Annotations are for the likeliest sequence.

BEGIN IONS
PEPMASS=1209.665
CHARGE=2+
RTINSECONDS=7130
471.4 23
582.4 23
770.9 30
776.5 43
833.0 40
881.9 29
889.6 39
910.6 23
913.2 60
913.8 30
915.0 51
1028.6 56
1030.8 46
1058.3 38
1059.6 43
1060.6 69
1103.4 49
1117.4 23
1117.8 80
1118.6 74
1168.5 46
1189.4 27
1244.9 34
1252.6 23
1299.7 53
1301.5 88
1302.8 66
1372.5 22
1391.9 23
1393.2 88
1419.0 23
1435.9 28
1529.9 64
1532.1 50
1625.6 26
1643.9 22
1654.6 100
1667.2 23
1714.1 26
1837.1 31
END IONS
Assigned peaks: 776.5: b4, 889.6: b5, 1028.6: y8, 1117.8: b7, 1244.9: y10, 1301.5: y11, 1529.9: y13, 1714.1: y15
Interpretation: [TMTpro]-TLWAILDGTDQMWLPVVR
Match probability: 0.90
Chemical formula: C106[13C]7H177N25[15N]2O29S
Theoretical neutral mass: 2417.3102 Da
Bond coverage: 6 of 17
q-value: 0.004
Protein match: Phosphoglycerate mutase (PGAM2, G7MLE5)
Taxon: Macaca mulatta
Order not fixed by the main ion series: T1-W3, L6-D7, T9-D10, Q11-R18

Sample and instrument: Material from Macaca mulatta was analysed. Experimental condition: run type: fraction series; material: seminal fluid; mixed conditions: pre-THC, moderate THC, heavy THC and post-discontinuation samples plus pooled reference. Protease: trypsin. The instrument was Orbitrap Fusion. MS2 resolution: low (0.5 m/z tolerance).